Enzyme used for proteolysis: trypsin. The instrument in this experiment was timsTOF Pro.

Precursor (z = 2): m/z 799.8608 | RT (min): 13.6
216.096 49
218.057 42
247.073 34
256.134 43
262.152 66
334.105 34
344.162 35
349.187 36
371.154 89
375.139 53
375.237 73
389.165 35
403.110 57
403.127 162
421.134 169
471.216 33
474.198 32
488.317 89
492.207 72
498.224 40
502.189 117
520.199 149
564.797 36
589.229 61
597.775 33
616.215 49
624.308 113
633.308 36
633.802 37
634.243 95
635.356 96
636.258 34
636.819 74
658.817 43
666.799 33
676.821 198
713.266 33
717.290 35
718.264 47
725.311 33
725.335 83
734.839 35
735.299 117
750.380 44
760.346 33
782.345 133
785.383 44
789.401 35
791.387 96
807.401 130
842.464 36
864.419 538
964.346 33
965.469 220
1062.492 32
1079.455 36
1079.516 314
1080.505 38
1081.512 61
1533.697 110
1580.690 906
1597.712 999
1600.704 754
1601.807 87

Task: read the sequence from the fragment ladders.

Given a precursor m/z of 799.8608 and a charge of 2+, the neutral mass equals 1597.707 Da.

y ladder, read from the C-terminal end, beginning with water plus a proton (19.018):
y2 262.152: +243.134 = a gap that fits D + K, or R + S (order open)
y3 375.237: +113.085 = L/I
y4 488.317: +113.080 = L/I
y5 635.356: +147.039 = M(+15.99)
y6 750.380: +115.024 = D
y7 807.401: +57.021 = G
y8 864.419: +57.018 = G
y9 965.469: +101.050 = T
y10 1079.516: +114.047 = N
Taking the last y ion from MH+ leaves 519.20 = a gap of unknown composition

b series, N-terminal residue first, counted from a proton (1.007):
b2 247.073: +246.066 = a gap that fits D + M (order open)
b3 334.105: +87.032 = S
b4 421.134: +87.029 = S
b5 520.199: +99.065 = V
b6 634.243: +114.044 = N
b7 735.299: +101.056 = T

The steps fix (246.066 Da)SSVNTGGDM[Oxidation]LL(243.134 Da), where a mass stands for residues that they leave open. Mass does not tell L from I, so L stands for either.

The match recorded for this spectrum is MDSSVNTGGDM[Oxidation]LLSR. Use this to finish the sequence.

246.066 = MD (calculated 246.067)
243.134 = SR (calculated 243.133)
Peptide mass: 1597.708 Da (calculated).

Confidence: 99%
Marked peaks:
864.42 → y8
1079.52 → y10
965.47 → y9
676.82 → y13(2+)
421.13 → b4
403.13 → b4-H2O
520.20 → b5
807.40 → y7
502.19 → b5-H2O
735.30 → b7
624.31 → y12-H2O(2+)
635.36 → y5
634.24 → b6
488.32 → y4
725.34 → y14-H2O(2+)
375.24 → y3
492.21 → a5
262.15 → y2
216.10 → internal-NT
718.26 → b7-NH3
750.38 → y6
633.31 → y12(2+)
717.29 → b7-H2O
789.40 → y7-H2O
389.17 → internal-DSSV
334.11 → b3
247.07 → b2
1062.49 → y10-NH3